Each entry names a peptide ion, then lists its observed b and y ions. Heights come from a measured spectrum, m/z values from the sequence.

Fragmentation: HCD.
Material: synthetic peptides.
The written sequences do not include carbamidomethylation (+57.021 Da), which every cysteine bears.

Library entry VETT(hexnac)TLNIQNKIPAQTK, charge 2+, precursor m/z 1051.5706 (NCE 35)
147.11 2 y1
229.12 13 b2
248.16 11 y2
330.17 5 b3
376.22 5 y3
447.26 5 y4
544.31 100 y5
657.39 11 y6
785.49 6 y7
899.53 4 y8
1027.59 11 y9
1140.67 5 y10
1254.72 15 y11
1367.80 4 y12

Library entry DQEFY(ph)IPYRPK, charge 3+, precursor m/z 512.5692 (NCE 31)
147.11 1 y1
244.09 15 b2
244.17 5 y2
330.70 20 y5++
373.14 4 b3
387.24 4 y6++
400.27 5 y3
508.75 3 y7++
563.33 8 y4
582.29 9 y8++
646.81 1 y9++
660.38 100 y5
763.23 2 b5
773.47 11 y6
1016.50 6 y7

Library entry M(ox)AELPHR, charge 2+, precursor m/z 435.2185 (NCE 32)
175.12 42 y1
219.08 38 b2
312.18 11 y2
348.12 34 b3
409.23 100 y3
522.31 46 y4
651.36 45 y5
722.39 30 y6

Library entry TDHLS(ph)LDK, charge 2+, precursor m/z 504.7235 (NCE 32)
147.11 100 y1
217.08 21 b2
262.14 32 y2
354.14 40 b3
375.22 13 y3
396.69 23 y6++
792.37 10 y6

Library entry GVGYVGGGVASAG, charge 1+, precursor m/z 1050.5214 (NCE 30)
157.10 9 b2
214.12 33 b3
234.11 13 y3
305.15 29 y4
377.18 100 b4
404.21 9 y5
461.24 9 y6
476.25 42 b5
533.27 17 b6
575.28 50 y8
590.29 47 b7
647.31 54 b8
674.35 38 y9
746.38 41 b9
817.42 44 b10
894.43 17 y11
904.45 20 b11
975.49 18 b12

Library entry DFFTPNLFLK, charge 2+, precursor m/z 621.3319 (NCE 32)
147.11 11 y1
260.20 5 y2
263.10 56 b2
366.23 11 y6++
407.27 17 y3
410.17 9 b3
511.22 5 b4
520.35 6 y4
634.39 5 y5
731.45 100 y6
832.49 50 y7
979.56 40 y8

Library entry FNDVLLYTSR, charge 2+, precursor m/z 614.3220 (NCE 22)
175.12 5 y1
262.12 65 b2
262.15 15 y2
363.20 40 y3
377.15 100 b3
476.21 47 b4
526.26 83 y4
589.30 21 b5
639.35 79 y5
702.38 9 b6
752.43 81 y6
851.50 12 y7
865.45 2 b7
966.53 20 y8
1080.57 2 y9